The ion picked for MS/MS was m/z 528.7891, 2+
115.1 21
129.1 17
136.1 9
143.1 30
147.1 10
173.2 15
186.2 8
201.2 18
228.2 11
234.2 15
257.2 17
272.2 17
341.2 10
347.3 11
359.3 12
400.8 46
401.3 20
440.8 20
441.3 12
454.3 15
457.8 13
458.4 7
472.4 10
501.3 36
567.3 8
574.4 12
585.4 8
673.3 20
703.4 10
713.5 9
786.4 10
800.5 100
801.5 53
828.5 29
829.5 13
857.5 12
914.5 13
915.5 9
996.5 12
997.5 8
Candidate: AANPENIISK
Confidence: 0.99
Modifications: none | Molecular formula: C45H77N13O16 | Calculated monoisotopic mass: 1055.5611 Da | Precursor mass error: +2.4 ppm | Backbone bonds with an ion: 7 of 9 | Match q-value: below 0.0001 | Observed mass: 1055.564 Da | Order not fixed by the main ion series: N6-I7
Peak identities: y1 = 147.1, y2 = 234.2, y3 = 347.3, y5 = 574.4, y6 = 703.4, y7 = 800.5, y7^2 = 400.8, y8 = 914.5, y8^2 = 457.8, b2 = 143.1, b3 = 257.2, y1-H2O = 129.1, a2 = 115.1, y7 isotope = 801.5, y8 isotope = 915.5

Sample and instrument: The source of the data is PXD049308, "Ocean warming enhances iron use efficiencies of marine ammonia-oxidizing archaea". Derived from Nitrosopumilus maritimus SCM1. Sample details: strain: SCM1; material: whole cells; medium: trace metal clean medium with 1 mM ammonia. Proteins were subjected to digestion with trypsin. Instrument of acquisition: Orbitrap Fusion. Fragment masses are of low resolution, good to about 0.5 m/z.